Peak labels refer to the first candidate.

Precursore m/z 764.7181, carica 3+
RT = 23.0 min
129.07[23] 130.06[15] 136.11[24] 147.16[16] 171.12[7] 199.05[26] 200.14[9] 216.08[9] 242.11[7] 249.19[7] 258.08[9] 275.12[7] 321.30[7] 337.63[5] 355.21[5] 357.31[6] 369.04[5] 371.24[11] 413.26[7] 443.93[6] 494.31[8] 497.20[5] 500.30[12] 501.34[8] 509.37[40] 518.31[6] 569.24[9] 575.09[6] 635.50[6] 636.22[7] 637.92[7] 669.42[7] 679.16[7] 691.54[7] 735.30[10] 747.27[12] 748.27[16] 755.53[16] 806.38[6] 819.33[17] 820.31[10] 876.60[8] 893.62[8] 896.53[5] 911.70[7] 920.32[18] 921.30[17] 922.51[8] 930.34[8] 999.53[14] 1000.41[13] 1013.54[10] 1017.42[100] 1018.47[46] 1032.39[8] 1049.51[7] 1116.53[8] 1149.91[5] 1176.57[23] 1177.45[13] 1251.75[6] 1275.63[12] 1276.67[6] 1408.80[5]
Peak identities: 129.07 [y1-H2O], 136.11 [immonium Y], 147.16 [y1], 199.05 [a2], 258.08 [y2-NH3], 275.12 [y2], 355.21 [b3], 500.30 [y4-H2O or y9-H2O 2+], 509.37 [y9 2+], 518.31 [y4], 669.42 [b7], 748.27 [y6], 819.33 [y7], 820.31 [y7 M+1], 876.60 [y16 2+], 920.32 [y8], 999.53 [y9-H2O], 1013.54 [b10], 1017.42 [y9], 1018.47 [y9 M+1], 1116.53 [y10], 1176.57 [b11], 1177.45 [b11 M+1], 1275.63 [b12], 1276.67 [b12 M+1]
Possible identities:
1) ILQDAAGSKEYVPTATENEQK | 0.99
PTMs: none
Chemical formula: C98H158N26O37
Monoisotopic mass: 2291.1281 Da
Error: +1.9 ppm
Share of listed intensity explained: 61%
Cleavages seen: 12 of 20
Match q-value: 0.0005
Protein match: ecdysoneless Cell cycle regulator S homeolog isoform X1 (ecd.S, A0A1L8FF12)
Protein positions: 424-444
Taxon: Xenopus laevis
Observed mass: 2291.132 Da
Order not fixed by the main ion series: I1-Q3, D4-A5, A6-G7, S8-E10, T16-E17, N18-E19

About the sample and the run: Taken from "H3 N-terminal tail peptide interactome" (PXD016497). The sample under study is from Xenopus laevis. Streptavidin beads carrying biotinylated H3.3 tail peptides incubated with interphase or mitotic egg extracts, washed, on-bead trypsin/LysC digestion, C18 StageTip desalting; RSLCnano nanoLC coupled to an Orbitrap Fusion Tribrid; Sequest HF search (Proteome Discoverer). Conditions of this sample: material: egg extract; extract: biotinylated H3.3 N-terminal tail peptide pull-down, streptavidin beads. Enzyme: trypsin. Peptides were fragmented with HCD. Low-resolution MS/MS; allow 0.5 m/z on fragment masses.